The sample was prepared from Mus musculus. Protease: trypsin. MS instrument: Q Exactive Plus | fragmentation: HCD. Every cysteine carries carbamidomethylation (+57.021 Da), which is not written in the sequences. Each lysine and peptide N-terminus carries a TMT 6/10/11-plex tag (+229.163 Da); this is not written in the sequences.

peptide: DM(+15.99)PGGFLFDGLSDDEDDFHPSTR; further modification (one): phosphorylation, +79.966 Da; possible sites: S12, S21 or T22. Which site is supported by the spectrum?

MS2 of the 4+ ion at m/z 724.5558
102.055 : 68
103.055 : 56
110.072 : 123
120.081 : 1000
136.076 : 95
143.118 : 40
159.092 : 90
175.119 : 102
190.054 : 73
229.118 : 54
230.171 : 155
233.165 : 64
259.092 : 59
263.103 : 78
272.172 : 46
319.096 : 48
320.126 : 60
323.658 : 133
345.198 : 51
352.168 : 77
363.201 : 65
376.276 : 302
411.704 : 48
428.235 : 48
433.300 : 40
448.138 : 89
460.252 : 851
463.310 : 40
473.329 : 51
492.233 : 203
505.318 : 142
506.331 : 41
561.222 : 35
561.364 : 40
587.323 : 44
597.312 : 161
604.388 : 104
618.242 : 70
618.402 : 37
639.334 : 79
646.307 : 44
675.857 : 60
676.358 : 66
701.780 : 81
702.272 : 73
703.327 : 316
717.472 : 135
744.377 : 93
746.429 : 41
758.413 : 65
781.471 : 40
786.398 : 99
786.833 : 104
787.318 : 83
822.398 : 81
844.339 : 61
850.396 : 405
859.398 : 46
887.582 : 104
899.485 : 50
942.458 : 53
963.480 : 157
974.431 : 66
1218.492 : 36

S12 accounts for y4 at 460.252, y5 at 597.312 and y6 at 744.377, which S21 cannot do. The fragment evidence, y4 at 460.252, y5 at 597.312 and y6 at 744.377, agrees with S12 but not with T22. The site is S12: DM(+15.99)PGGFLFDGLS(+79.97)DDEDDFHPSTR.

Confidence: 99%
Annotation: 102.055 [immonium E], 110.072 [immonium H], 120.081 [immonium F], 175.119 [y1], 230.171 [cleaved tag], 263.103 [int(FD)], 320.126 [int(FDG)], 345.198 [b1], 363.201 [y3], 428.235 [b2-CH4SO], 460.252 [y4], 492.233 [b2], 597.312 [y5], 639.334 [b5-CH4SO], 646.307 [b4], 701.780 [y12-H3PO4(2+)], 703.327 [b5], 744.377 [y6], 786.398 [b6-CH4SO], 786.833 [y14-H3PO4(2+)], 822.398 [a6], 844.339 [y15-H3PO4(2+)], 850.396 [b6], 859.398 [y7], 899.485 [b7-CH4SO], 963.480 [b7], 974.431 [y8], 1218.492 [y10]